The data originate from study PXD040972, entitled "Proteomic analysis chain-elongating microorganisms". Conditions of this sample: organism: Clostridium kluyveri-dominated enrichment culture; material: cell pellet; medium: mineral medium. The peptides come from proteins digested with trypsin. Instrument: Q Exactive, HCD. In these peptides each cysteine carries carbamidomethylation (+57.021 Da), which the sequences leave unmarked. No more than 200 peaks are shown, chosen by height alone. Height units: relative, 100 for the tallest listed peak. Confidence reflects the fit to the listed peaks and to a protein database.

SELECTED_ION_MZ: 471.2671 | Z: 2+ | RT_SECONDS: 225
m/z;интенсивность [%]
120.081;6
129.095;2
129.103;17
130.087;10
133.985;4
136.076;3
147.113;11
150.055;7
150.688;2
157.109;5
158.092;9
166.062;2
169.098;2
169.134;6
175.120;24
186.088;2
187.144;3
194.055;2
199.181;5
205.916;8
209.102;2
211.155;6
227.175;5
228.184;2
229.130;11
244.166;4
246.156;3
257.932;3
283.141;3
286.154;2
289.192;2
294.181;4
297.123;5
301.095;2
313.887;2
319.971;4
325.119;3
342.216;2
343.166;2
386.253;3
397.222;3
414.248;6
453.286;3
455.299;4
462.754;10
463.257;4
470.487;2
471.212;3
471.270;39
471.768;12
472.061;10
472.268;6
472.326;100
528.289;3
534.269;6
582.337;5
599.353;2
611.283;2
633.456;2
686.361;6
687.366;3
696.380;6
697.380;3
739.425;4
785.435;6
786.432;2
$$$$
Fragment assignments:
mz,ion
175.120,y1
246.156,y2
528.289,y5
686.361,y7
785.435,y8
414.248,b4
582.337,b6
696.380,b7
157.109,y1-H2O
158.092,y1-NH3
229.130,y2-NH3
397.222,b4-NH3
228.184,a2
386.253,a4
462.754,parent-NH3++
471.270,parent++
283.141,int. PAN
463.257,parent-NH3++ M+1
471.768,parent++ M+1
472.268,parent++ M+2
687.366,y7 M+1
697.380,b7 M+1
786.432,y8 M+1
Best hit: RVSAPANAR (high, 99%)
Modifications: none
Elemental formula: C38H68N16O12
Calculated monoisotopic mass: 940.5203 Da
Mass error: -0.7 ppm
Matched intensity: 38%
Bonds covered: 6 of 8
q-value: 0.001